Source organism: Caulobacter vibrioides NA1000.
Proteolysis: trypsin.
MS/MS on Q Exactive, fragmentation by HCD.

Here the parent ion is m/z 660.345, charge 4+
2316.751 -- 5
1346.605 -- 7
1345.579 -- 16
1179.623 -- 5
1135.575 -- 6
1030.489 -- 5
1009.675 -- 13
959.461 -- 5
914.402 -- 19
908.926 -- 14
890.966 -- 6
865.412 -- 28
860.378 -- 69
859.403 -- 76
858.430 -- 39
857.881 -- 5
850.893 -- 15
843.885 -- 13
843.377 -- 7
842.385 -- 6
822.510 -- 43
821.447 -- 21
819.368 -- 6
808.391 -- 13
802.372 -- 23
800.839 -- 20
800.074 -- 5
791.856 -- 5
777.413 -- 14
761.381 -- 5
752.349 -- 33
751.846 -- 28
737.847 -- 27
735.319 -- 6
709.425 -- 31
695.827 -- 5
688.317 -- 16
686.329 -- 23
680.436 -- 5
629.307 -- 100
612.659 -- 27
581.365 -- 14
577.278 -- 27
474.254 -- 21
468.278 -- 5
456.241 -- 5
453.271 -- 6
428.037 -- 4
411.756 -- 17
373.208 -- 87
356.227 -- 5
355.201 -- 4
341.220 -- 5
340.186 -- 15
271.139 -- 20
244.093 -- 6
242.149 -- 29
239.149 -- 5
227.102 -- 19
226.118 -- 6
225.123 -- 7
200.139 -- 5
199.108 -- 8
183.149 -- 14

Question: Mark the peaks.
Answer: y3 373.21; y4 474.25; y6 761.38; y7 858.43; y11(2+) 688.32; y12(2+) 737.85; y13(2+) 802.37; y14(2+) 859.40; y15(2+) 908.93; b2 242.15; b6 709.43; b7 822.51; b7(2+) 411.76; b15(2+) 890.97; y3-18 355.20; y4-18 456.24; b2-17 225.12; internal-PT 199.11; internal-PE 227.10; internal-NE 244.09; internal-PIE 340.19; internal-PIEL 453.27; internal-KPIE 468.28

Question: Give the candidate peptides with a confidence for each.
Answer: LQKPIELVNEVMRDDPTWTPEK
Posterior probability: 0.99
Could also be: -

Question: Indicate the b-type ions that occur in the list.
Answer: b2, b6, b7 and b15.

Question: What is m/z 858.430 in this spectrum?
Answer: It is y7 at m/z 858.430: the last 7 residues (PTWTPEK), charge 1+.